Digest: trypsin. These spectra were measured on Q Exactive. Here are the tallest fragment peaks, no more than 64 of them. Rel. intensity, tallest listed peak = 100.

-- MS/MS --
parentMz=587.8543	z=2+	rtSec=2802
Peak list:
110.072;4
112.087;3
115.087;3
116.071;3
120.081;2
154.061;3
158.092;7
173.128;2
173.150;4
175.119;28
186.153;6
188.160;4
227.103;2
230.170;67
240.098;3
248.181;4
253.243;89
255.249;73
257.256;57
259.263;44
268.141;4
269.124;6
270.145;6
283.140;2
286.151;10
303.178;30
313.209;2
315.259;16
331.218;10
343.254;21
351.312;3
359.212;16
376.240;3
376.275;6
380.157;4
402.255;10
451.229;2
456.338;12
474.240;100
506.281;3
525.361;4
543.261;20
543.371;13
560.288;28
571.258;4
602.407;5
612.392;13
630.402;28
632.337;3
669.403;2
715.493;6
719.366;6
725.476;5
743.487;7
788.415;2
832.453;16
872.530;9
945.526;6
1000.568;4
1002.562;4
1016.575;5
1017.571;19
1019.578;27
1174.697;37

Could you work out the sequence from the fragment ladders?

Precursor m/z 587.8543, charge 2+, neutral mass 1173.694 Da.

y ions read from the C-terminal end; the starting point is water plus a proton (19.018):
y1 175.119: +156.101 = R
y2 303.178: +128.059 = Q
y? 632.337: +329.159 = a gap of unknown composition
y? 719.366: +87.029 = S
y? 832.453: +113.087 = L/I
Whole peptide (MH+) minus the last y ion: 342.25 = L/I with the terminal +229.16

b series, N-terminal residue first, counted from a proton (1.007):
b1 343.254: +342.247 = L/I with the terminal +229.16
b2 456.338: +113.084 = L/I
b3 543.371: +87.033 = S
b4 630.402: +87.031 = S
b5 743.487: +113.085 = L/I
b6 872.530: +129.043 = E
Last b ion to whole peptide (MH+, less water): 284.16 = perhaps Q + R (order unknown)

The peptide comes out as [TMT6plex]-ILSSIEQR, calculated mass 1173.692 Da. The steps do not tell L from I, so the letters chosen there are not shown by the ladders.

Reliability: 0.99
Explained peaks:
112.087: imm(R-NH3)
158.092: y1-NH3
175.119: y1
230.170: intact tag
286.151: y2-NH3
303.178: y2
315.259: a1
343.254: b1
456.338: b2
525.361: b3-H2O
543.371: b3
602.407: a4
612.392: b4-H2O
630.402: b4
632.337: y5
715.493: a5
719.366: y6
725.476: b5-H2O
743.487: b5
832.453: y7
872.530: b6
1174.697: precursor